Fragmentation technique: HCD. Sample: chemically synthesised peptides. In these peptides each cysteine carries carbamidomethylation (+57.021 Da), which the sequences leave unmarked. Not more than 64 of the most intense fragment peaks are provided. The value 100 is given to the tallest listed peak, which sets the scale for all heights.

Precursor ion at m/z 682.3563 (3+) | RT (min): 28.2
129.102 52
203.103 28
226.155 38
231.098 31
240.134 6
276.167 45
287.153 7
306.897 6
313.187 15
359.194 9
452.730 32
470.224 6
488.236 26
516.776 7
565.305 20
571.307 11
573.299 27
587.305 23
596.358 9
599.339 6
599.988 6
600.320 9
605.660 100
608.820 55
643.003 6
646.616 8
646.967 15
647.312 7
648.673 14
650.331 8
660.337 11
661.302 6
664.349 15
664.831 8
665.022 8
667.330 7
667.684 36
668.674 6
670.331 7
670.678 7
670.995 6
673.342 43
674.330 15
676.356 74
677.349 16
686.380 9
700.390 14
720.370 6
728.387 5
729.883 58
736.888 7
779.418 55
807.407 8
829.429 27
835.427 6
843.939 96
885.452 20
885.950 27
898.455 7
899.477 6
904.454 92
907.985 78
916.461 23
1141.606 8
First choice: TEKEVLESPKPSFPAETR (confidence 99%)
Formula: C90H145N23O31; Theoretical neutral mass: 2044.0477 Da; Share of listed intensity explained: 80%; Bonds covered: 14 of 17; Precursor neutral mass: 2044.047 Da; Residues the ladder does not order: P14-E16, T17-R18
Assignments: {"203.103": "a2", "226.155": "int(PK)", "231.098": "b2", "276.167": "y2", "287.153": "y5++", "313.187": "int(SPK)", "359.194": "b3", "452.730": "y8++", "470.224": "b4-H2O", "488.236": "b4", "516.776": "y9++", "565.305": "y10++", "571.307": "b10++", "573.299": "y5", "587.305": "b5", "605.660": "y16+++", "608.820": "y11++", "648.673": "y17+++", "664.831": "y12-NH3++", "673.342": "y12++", "676.356": "parent-H2O+++", "700.390": "b6", "720.370": "y6", "729.883": "y13++", "736.888": "b13++", "779.418": "y14++", "807.407": "y7", "829.429": "b7", "835.427": "y15-NH3++", "843.939": "y15++", "885.452": "b16++", "885.950": "b16++ isotope", "898.455": "b8-H2O", "899.477": "y16-NH3++", "904.454": "y8", "907.985": "y16++", "916.461": "b8", "1141.606": "b10"}